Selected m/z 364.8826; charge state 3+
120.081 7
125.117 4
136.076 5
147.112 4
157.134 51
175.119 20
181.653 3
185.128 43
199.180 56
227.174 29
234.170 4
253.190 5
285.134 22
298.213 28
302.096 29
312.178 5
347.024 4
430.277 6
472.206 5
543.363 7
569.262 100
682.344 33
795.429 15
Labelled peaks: 175.119 = y1 +R | 312.178 = y2 +H | 472.206 = y3 +C(cam) | 569.262 = y4 +P | 285.134 = y4++ | 682.344 = y5 +I | 795.429 = y6 +I | 185.128 = b2 +IA | 298.213 = b3 +I | 157.134 = a2 | 199.180 = internal II-CO | 227.174 = internal II
First choice: IAIIIPC(cam)HR, 0.99
Modified residues: carbamidomethylation on C7
Theoretical neutral mass: 1091.6274 Da
Mass error: -1.3 ppm
Backbone bonds with an ion: 7 of 8
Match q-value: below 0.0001
Protein match: methylated-DNA--[protein]-cysteine S-methyltransferase (BSQ49_02165, A0A3S6QMB6)
Residues: 131-139
Neutral mass: 1091.626 Da

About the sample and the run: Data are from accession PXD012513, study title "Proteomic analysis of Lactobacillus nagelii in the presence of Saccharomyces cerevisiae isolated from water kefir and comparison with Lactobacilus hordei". Sample conditions: organism: Liquorilactobacillus hordei; strain: TMW 1.1822; material: whole culture cells; treatment: none (single culture); time: 10 hour; medium: water kefir medium. Digestion of the proteins employed trypsin. Instrument: Q Exactive HF; fragmentation: HCD.